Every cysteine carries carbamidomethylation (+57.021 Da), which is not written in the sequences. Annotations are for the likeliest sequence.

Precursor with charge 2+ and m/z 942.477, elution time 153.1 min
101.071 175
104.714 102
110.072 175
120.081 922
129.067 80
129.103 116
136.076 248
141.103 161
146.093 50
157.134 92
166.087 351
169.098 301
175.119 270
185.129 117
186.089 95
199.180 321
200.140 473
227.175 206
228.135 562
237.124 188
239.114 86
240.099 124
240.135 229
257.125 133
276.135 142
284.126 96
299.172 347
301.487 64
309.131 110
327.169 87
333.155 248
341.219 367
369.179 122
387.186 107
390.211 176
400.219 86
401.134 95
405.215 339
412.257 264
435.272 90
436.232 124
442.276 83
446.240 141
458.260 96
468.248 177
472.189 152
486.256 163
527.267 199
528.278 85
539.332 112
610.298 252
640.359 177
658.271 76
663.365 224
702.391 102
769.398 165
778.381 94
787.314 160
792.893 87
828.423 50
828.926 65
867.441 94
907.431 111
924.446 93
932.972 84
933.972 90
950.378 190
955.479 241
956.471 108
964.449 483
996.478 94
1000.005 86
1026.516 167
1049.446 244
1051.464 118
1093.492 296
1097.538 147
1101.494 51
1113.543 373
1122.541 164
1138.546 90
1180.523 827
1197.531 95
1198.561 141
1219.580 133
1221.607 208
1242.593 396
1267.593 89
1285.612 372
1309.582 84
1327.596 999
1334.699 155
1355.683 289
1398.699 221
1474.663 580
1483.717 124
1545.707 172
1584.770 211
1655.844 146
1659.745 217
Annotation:
imm F 120.081
a2 157.134
y1 175.119
b2 185.129
b4-H2O 369.179
b4 387.186
y3 435.272
a5 458.260
b5-H2O 468.248
b5 486.256
y14++ 792.893
y7 867.441
parent-NH3++ 933.972
y8 996.478
y9 1097.538
y11-CH4SO 1221.607
y11-H2O 1267.593
y11 1285.612
y12-CH4SO 1334.699
y12 1398.699
Peptide candidates:
1) ALDSVISTTEGM(ox)EVFLR, probability 0.99
Modified residues: oxidation on M12 | Elemental formula: C81H134N20O29S | Backbone bonds with an ion: 10 of 16 | Protein's organism: Gallus gallus | Neutral mass: 1882.939 Da
Apparently also in the isolation window: IINAFFSEGEDQVNFR [z=2] - b2 227.175, b3 341.219, b4 412.257, y3 436.232, y6 778.381, y7 907.431, y8 964.449, y9 1093.492, y10 1180.523, y11 1327.596, y12 1474.663, y13 1545.707, y14 1659.745

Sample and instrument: Conditions of this sample: organism: Gallus gallus; fraction: high-pH fraction 7. Protease used: trypsin. Peptides were fragmented with HCD and the spectra were recorded on Q Exactive.